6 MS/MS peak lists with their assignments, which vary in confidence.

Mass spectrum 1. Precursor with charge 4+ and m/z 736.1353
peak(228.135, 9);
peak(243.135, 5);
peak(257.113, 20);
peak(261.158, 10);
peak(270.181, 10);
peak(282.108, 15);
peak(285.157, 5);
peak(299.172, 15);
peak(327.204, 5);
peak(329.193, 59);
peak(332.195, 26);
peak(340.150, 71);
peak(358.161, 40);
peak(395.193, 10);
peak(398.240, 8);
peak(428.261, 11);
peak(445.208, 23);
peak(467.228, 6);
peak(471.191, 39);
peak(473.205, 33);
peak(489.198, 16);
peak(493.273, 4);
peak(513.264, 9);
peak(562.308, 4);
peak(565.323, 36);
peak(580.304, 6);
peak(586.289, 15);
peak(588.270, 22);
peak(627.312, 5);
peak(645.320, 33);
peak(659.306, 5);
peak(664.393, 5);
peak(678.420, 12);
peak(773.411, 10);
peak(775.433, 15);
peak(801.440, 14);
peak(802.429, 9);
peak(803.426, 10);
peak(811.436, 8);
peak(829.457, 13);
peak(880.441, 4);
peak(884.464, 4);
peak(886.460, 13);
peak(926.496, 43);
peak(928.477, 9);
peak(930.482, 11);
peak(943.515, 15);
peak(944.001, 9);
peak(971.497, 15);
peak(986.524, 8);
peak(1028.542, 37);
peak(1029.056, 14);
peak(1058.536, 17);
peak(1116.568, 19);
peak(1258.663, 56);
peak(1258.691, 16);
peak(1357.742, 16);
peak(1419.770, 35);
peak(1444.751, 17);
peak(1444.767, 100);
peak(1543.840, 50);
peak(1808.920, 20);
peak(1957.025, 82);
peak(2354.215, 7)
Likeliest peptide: (fo)-EVTMVANLVADNLVSVGASLEHVHVPGR - strong
Modifications: formylation on the N-terminus | Calculated mass: 2940.5127 Da | Precursor mass error: -0.2 ppm | Organism: Sordaria macrospora | Neutral mass: 2940.512 Da | Order not shown by the fragments: E1-V2, N7-L8, D11-L13, G17-L20, P26-R28
Fragment annotation:
peak(228.135, 9) NL internal;
peak(243.135, 5) LE internal;
peak(257.113, 20) b2;
peak(261.158, 10) ?;
peak(270.181, 10) ?;
peak(282.108, 15) ?;
peak(285.157, 5) VAN internal;
peak(299.172, 15) ANL internal;
peak(327.204, 5) NLV internal;
peak(329.193, 59) y3;
peak(332.195, 26) ?;
peak(340.150, 71) b3-H2O;
peak(358.161, 40) b3;
peak(395.193, 10) ?;
peak(398.240, 8) VANL internal;
peak(428.261, 11) y4;
peak(445.208, 23) ?;
peak(467.228, 6) SLEH internal;
peak(471.191, 39) b4-H2O;
peak(473.205, 33) ?;
peak(489.198, 16) b4;
peak(493.273, 4) ?;
peak(513.264, 9) ?;
peak(562.308, 4) ?;
peak(565.323, 36) y5;
peak(580.304, 6) ?;
peak(586.289, 15) ?;
peak(588.270, 22) b5;
peak(627.312, 5) ?;
peak(645.320, 33) ?;
peak(659.306, 5) b6;
peak(664.393, 5) y6;
peak(678.420, 12) ?;
peak(773.411, 10) ?;
peak(775.433, 15) ?;
peak(801.440, 14) y7;
peak(802.429, 9) ?;
peak(803.426, 10) ?;
peak(811.436, 8) ?;
peak(829.457, 13) ?;
peak(880.441, 4) ?;
peak(884.464, 4) ?;
peak(886.460, 13) ?;
peak(926.496, 43) ?;
peak(928.477, 9) ?;
peak(930.482, 11) y8;
peak(943.515, 15) y18^2+;
peak(944.001, 9) ?;
peak(971.497, 15) ?;
peak(986.524, 8) ?;
peak(1028.542, 37) y20^2+;
peak(1029.056, 14) ?;
peak(1058.536, 17) ?;
peak(1116.568, 19) ?;
peak(1258.663, 56) y12;
peak(1258.691, 16) ?;
peak(1357.742, 16) y13;
peak(1419.770, 35) ?;
peak(1444.751, 17) ?;
peak(1444.767, 100) y14;
peak(1543.840, 50) y15;
peak(1808.920, 20) ?;
peak(1957.025, 82) y19;
peak(2354.215, 7) y23

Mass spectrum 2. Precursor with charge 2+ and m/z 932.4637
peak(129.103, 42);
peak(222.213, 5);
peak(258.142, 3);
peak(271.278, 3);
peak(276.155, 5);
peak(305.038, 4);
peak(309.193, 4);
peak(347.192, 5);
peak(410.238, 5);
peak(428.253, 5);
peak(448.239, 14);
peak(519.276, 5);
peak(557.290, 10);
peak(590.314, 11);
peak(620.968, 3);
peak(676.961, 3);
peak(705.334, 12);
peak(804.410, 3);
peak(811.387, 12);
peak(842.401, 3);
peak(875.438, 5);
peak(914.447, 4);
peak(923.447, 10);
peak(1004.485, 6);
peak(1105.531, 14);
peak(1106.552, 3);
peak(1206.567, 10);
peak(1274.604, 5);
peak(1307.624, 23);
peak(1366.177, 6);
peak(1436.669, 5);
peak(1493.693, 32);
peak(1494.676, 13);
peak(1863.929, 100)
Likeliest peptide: (fo)-TLKGETTTEAVDAATAEK - strong
Modifications: formylation on the N-terminus | Calculated mass: 1862.9109 Da | Precursor mass error: +1.0 ppm | Organism: Streptococcus sp. | Neutral mass: 1862.913 Da | Order not shown by the fragments: T1-L2, E17-K18
Fragment annotation:
peak(129.103, 42) y1-H2O;
peak(222.213, 5) ?;
peak(258.142, 3) y2-H2O;
peak(271.278, 3) ?;
peak(276.155, 5) y2;
peak(305.038, 4) ?;
peak(309.193, 4) ?;
peak(347.192, 5) y3;
peak(410.238, 5) b4-H2O;
peak(428.253, 5) b4;
peak(448.239, 14) y4;
peak(519.276, 5) y5;
peak(557.290, 10) b5;
peak(590.314, 11) y6;
peak(620.968, 3) ?;
peak(676.961, 3) ?;
peak(705.334, 12) y7;
peak(804.410, 3) y8;
peak(811.387, 12) y16^2+;
peak(842.401, 3) ?;
peak(875.438, 5) y9;
peak(914.447, 4) ?;
peak(923.447, 10) prec-H2O^2+;
peak(1004.485, 6) y10;
peak(1105.531, 14) y11;
peak(1106.552, 3) ?;
peak(1206.567, 10) y12;
peak(1274.604, 5) b12;
peak(1307.624, 23) y13;
peak(1366.177, 6) ?;
peak(1436.669, 5) y14;
peak(1493.693, 32) y15;
peak(1494.676, 13) ?;
peak(1863.929, 100) ?

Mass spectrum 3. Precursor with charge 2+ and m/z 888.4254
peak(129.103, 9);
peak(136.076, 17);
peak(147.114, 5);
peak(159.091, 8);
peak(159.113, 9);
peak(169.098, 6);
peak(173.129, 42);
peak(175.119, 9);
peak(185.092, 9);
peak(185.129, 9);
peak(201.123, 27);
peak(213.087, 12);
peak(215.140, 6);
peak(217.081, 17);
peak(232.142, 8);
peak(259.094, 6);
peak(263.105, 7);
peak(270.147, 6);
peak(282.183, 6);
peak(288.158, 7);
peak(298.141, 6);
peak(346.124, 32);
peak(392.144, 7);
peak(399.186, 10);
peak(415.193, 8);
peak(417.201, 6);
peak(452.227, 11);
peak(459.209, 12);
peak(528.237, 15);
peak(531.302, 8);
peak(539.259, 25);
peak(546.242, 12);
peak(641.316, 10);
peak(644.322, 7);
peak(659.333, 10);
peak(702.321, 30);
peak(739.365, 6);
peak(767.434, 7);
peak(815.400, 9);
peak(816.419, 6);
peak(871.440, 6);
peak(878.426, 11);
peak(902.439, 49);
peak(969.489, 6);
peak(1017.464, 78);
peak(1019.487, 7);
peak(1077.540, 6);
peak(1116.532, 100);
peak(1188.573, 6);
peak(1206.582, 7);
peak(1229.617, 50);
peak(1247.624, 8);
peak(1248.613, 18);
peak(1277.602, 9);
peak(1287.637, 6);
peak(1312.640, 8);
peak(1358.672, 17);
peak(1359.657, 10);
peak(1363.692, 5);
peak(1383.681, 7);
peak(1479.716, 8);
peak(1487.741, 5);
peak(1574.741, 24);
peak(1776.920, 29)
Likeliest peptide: TVSEEIVDSLYSGYGR selected as M+1 - very strong
Modifications: none | Calculated mass: 1773.8421 Da | Organism: Sordaria macrospora | Neutral mass: 1774.836 Da (M+1 peak) | Order not shown by the fragments: T1-V2, G13-Y14
Fragment annotation:
peak(129.103, 9) ?;
peak(136.076, 17) immonium Y;
peak(147.114, 5) ?;
peak(159.091, 8) ?;
peak(159.113, 9) ?;
peak(169.098, 6) ?;
peak(173.129, 42) a2;
peak(175.119, 9) y1;
peak(185.092, 9) ?;
peak(185.129, 9) ?;
peak(201.123, 27) b2;
peak(213.087, 12) ?;
peak(215.140, 6) ?;
peak(217.081, 17) SE internal;
peak(232.142, 8) y2;
peak(259.094, 6) EE internal;
peak(263.105, 7) ?;
peak(270.147, 6) b3-H2O;
peak(282.183, 6) ?;
peak(288.158, 7) b3;
peak(298.141, 6) ?;
peak(346.124, 32) SEE internal;
peak(392.144, 7) ?;
peak(399.186, 10) b4-H2O;
peak(415.193, 8) ?;
peak(417.201, 6) b4;
peak(452.227, 11) y4;
peak(459.209, 12) SEEI internal;
peak(528.237, 15) b5-H2O;
peak(531.302, 8) ?;
peak(539.259, 25) y5;
peak(546.242, 12) b5;
peak(641.316, 10) b6-H2O;
peak(644.322, 7) ?;
peak(659.333, 10) b6;
peak(702.321, 30) y6;
peak(739.365, 6) ?;
peak(767.434, 7) ?;
peak(815.400, 9) y7;
peak(816.419, 6) ?;
peak(871.440, 6) ?;
peak(878.426, 11) ?;
peak(902.439, 49) y8;
peak(969.489, 6) ?;
peak(1017.464, 78) y9;
peak(1019.487, 7) ?;
peak(1077.540, 6) ?;
peak(1116.532, 100) y10;
peak(1188.573, 6) ?;
peak(1206.582, 7) ?;
peak(1229.617, 50) y11;
peak(1247.624, 8) ?;
peak(1248.613, 18) ?;
peak(1277.602, 9) ?;
peak(1287.637, 6) ?;
peak(1312.640, 8) ?;
peak(1358.672, 17) y12;
peak(1359.657, 10) ?;
peak(1363.692, 5) ?;
peak(1383.681, 7) ?;
peak(1479.716, 8) ?;
peak(1487.741, 5) ?;
peak(1574.741, 24) y14;
peak(1776.920, 29) ?

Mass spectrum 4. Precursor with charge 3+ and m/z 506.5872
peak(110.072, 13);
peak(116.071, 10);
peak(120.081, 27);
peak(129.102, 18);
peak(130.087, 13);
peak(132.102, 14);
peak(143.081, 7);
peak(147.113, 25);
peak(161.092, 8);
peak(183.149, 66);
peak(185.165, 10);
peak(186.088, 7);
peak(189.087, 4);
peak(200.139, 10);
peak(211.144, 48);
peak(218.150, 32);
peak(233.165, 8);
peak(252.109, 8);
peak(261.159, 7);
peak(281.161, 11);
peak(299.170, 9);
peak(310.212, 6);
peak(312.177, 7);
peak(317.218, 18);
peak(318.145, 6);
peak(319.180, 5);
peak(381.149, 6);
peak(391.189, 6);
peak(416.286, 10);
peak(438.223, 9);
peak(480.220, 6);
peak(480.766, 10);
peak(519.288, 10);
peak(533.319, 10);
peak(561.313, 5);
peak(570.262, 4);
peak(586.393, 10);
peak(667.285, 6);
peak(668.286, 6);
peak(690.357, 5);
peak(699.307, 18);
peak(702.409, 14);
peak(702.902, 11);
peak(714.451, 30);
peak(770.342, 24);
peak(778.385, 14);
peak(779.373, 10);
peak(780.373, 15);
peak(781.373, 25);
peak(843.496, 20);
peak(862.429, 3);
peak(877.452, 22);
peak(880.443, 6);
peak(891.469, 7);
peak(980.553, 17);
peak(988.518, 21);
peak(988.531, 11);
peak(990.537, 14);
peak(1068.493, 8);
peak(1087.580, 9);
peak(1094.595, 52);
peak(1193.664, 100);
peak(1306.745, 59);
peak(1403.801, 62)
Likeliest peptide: STFLANLAEEEHR selected as M+1 - moderate
Neutral mass: 1516.740 Da (M+1 peak)
Fragment annotation:
peak(110.072, 13) immonium H;
peak(116.071, 10) ?;
peak(120.081, 27) immonium F;
peak(129.102, 18) ?;
peak(130.087, 13) ?;
peak(132.102, 14) ?;
peak(143.081, 7) ?;
peak(147.113, 25) ?;
peak(161.092, 8) a2;
peak(183.149, 66) ?;
peak(185.165, 10) ?;
peak(186.088, 7) ?;
peak(189.087, 4) b2;
peak(200.139, 10) ?;
peak(211.144, 48) ?;
peak(218.150, 32) ?;
peak(233.165, 8) ?;
peak(252.109, 8) ?;
peak(261.159, 7) ?;
peak(281.161, 11) ?;
peak(299.170, 9) ?;
peak(310.212, 6) ?;
peak(312.177, 7) y2;
peak(317.218, 18) ?;
peak(318.145, 6) b3-H2O;
peak(319.180, 5) ?;
peak(381.149, 6) ?;
peak(391.189, 6) ?;
peak(416.286, 10) ?;
peak(438.223, 9) ?;
peak(480.220, 6) ?;
peak(480.766, 10) ?;
peak(519.288, 10) ?;
peak(533.319, 10) ?;
peak(561.313, 5) ?;
peak(570.262, 4) y4;
peak(586.393, 10) ?;
peak(667.285, 6) ?;
peak(668.286, 6) ?;
peak(690.357, 5) ?;
peak(699.307, 18) y5;
peak(702.409, 14) ?;
peak(702.902, 11) ?;
peak(714.451, 30) ?;
peak(770.342, 24) y6;
peak(778.385, 14) ?;
peak(779.373, 10) ?;
peak(780.373, 15) ?;
peak(781.373, 25) ?;
peak(843.496, 20) ?;
peak(862.429, 3) ?;
peak(877.452, 22) ?;
peak(880.443, 6) ?;
peak(891.469, 7) ?;
peak(980.553, 17) ?;
peak(988.518, 21) ?;
peak(988.531, 11) ?;
peak(990.537, 14) ?;
peak(1068.493, 8) ?;
peak(1087.580, 9) ?;
peak(1094.595, 52) ?;
peak(1193.664, 100) ?;
peak(1306.745, 59) ?;
peak(1403.801, 62) ?

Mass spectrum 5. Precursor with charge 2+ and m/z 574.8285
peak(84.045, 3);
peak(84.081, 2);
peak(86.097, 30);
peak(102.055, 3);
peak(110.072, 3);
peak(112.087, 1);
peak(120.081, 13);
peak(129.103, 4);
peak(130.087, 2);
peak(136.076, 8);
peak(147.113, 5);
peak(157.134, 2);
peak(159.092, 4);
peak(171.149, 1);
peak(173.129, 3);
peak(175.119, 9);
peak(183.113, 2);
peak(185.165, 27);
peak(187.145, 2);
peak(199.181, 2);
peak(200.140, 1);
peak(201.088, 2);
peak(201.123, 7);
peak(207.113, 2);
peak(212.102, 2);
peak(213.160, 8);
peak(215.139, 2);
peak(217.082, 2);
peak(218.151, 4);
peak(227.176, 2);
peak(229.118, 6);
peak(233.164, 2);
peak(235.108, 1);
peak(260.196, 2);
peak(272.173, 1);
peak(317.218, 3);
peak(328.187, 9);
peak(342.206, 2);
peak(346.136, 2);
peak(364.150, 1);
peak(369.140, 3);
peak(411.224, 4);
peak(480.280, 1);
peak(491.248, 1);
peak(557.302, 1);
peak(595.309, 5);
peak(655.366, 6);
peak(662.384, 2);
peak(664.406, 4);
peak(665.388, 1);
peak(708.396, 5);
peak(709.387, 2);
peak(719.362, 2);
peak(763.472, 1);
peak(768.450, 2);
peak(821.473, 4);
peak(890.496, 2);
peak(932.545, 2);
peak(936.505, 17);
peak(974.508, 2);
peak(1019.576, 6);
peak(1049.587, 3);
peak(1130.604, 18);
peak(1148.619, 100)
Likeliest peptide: VLDLIS(fo)YVAK - strong
Modifications: formylation on S6 | Calculated mass: 1147.6489 Da | Precursor mass error: -5.6 ppm | Organism: Sordaria macrospora | Neutral mass: 1147.642 Da | Order not shown by the fragments: none
Fragment annotation:
peak(84.045, 3) ?;
peak(84.081, 2) immonium K-NH3;
peak(86.097, 30) immonium L/I;
peak(102.055, 3) ?;
peak(110.072, 3) ?;
peak(112.087, 1) ?;
peak(120.081, 13) ?;
peak(129.103, 4) y1-H2O;
peak(130.087, 2) y1-NH3;
peak(136.076, 8) immonium Y;
peak(147.113, 5) y1;
peak(157.134, 2) ?;
peak(159.092, 4) ?;
peak(171.149, 1) ?;
peak(173.129, 3) ?;
peak(175.119, 9) ?;
peak(183.113, 2) ?;
peak(185.165, 27) a2;
peak(187.145, 2) ?;
peak(199.181, 2) ?;
peak(200.140, 1) y2-H2O;
peak(201.088, 2) ?;
peak(201.123, 7) y2-NH3;
peak(207.113, 2) ?;
peak(212.102, 2) ?;
peak(213.160, 8) b2;
peak(215.139, 2) ?;
peak(217.082, 2) ?;
peak(218.151, 4) y2;
peak(227.176, 2) ?;
peak(229.118, 6) ?;
peak(233.164, 2) ?;
peak(235.108, 1) ?;
peak(260.196, 2) ?;
peak(272.173, 1) ?;
peak(317.218, 3) y3;
peak(328.187, 9) b3;
peak(342.206, 2) ?;
peak(346.136, 2) ?;
peak(364.150, 1) ?;
peak(369.140, 3) ?;
peak(411.224, 4) ?;
peak(480.280, 1) y4;
peak(491.248, 1) IS(fo)YV internal;
peak(557.302, 1) ?;
peak(595.309, 5) y5;
peak(655.366, 6) ?;
peak(662.384, 2) ?;
peak(664.406, 4) ?;
peak(665.388, 1) ?;
peak(708.396, 5) y6;
peak(709.387, 2) ?;
peak(719.362, 2) ?;
peak(763.472, 1) ?;
peak(768.450, 2) ?;
peak(821.473, 4) y7;
peak(890.496, 2) ?;
peak(932.545, 2) ?;
peak(936.505, 17) y8;
peak(974.508, 2) ?;
peak(1019.576, 6) ?;
peak(1049.587, 3) y9;
peak(1130.604, 18) ?;
peak(1148.619, 100) ?

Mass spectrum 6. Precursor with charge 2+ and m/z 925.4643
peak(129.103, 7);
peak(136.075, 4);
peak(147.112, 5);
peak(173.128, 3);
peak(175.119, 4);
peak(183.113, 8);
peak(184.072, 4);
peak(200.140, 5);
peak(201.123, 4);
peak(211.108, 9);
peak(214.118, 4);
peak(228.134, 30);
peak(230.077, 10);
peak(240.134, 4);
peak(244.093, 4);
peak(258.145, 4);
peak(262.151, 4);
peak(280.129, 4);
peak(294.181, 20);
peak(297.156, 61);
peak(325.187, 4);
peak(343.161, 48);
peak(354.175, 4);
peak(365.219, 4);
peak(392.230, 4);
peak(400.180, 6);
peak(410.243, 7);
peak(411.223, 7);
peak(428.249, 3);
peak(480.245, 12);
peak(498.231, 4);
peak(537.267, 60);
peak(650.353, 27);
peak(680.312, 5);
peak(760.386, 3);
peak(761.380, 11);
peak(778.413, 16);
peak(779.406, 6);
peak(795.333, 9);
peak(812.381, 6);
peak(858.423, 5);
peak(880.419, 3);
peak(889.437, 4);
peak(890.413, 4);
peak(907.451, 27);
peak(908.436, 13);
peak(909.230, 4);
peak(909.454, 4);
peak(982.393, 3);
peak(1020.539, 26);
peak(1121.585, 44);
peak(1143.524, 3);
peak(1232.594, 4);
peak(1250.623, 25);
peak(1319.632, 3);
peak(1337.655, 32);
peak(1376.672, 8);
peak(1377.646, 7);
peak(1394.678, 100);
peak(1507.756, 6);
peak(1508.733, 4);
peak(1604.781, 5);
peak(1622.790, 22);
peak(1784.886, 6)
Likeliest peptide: INS(fo)IGSETLEQIGGEFK - strong
Modifications: formylation on S3 | Calculated mass: 1848.9105 Da | Precursor mass error: +1.9 ppm | Organism: Sordaria macrospora | Neutral mass: 1848.914 Da | Order not shown by the fragments: I1-N2, G14-E15
Fragment annotation:
peak(129.103, 7) y1-H2O;
peak(136.075, 4) ?;
peak(147.112, 5) y1;
peak(173.128, 3) ?;
peak(175.119, 4) ?;
peak(183.113, 8) ?;
peak(184.072, 4) ?;
peak(200.140, 5) a2;
peak(201.123, 4) ?;
peak(211.108, 9) b2-NH3;
peak(214.118, 4) ?;
peak(228.134, 30) b2;
peak(230.077, 10) NS(fo) internal;
peak(240.134, 4) IGS-H2O internal;
peak(244.093, 4) GGE internal;
peak(258.145, 4) IGS internal;
peak(262.151, 4) ?;
peak(280.129, 4) ?;
peak(294.181, 20) y2;
peak(297.156, 61) ?;
peak(325.187, 4) ?;
peak(343.161, 48) b3;
peak(354.175, 4) ?;
peak(365.219, 4) ?;
peak(392.230, 4) ?;
peak(400.180, 6) NS(fo)IG internal;
peak(410.243, 7) ?;
peak(411.223, 7) ?;
peak(428.249, 3) ?;
peak(480.245, 12) y4;
peak(498.231, 4) ?;
peak(537.267, 60) y5;
peak(650.353, 27) y6;
peak(680.312, 5) ?;
peak(760.386, 3) ?;
peak(761.380, 11) y7-NH3;
peak(778.413, 16) y7;
peak(779.406, 6) ?;
peak(795.333, 9) ?;
peak(812.381, 6) b8-H2O;
peak(858.423, 5) ?;
peak(880.419, 3) ?;
peak(889.437, 4) y8-H2O;
peak(890.413, 4) ?;
peak(907.451, 27) y8;
peak(908.436, 13) ?;
peak(909.230, 4) ?;
peak(909.454, 4) ?;
peak(982.393, 3) ?;
peak(1020.539, 26) y9;
peak(1121.585, 44) y10;
peak(1143.524, 3) ?;
peak(1232.594, 4) ?;
peak(1250.623, 25) y11;
peak(1319.632, 3) ?;
peak(1337.655, 32) y12;
peak(1376.672, 8) y13-H2O;
peak(1377.646, 7) y13-NH3;
peak(1394.678, 100) y13;
peak(1507.756, 6) y14;
peak(1508.733, 4) ?;
peak(1604.781, 5) y15-H2O;
peak(1622.790, 22) y15;
peak(1784.886, 6) ?

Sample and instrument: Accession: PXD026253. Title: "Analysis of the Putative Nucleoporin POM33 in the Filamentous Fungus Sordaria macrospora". The sample was prepared from Sordaria macrospora. Peptides were produced with trypsin as the protease. These spectra were measured on Q Exactive HF. These are deconvoluted peaks, so an ion of higher charge, the precursor included, can appear at its 1+ m/z.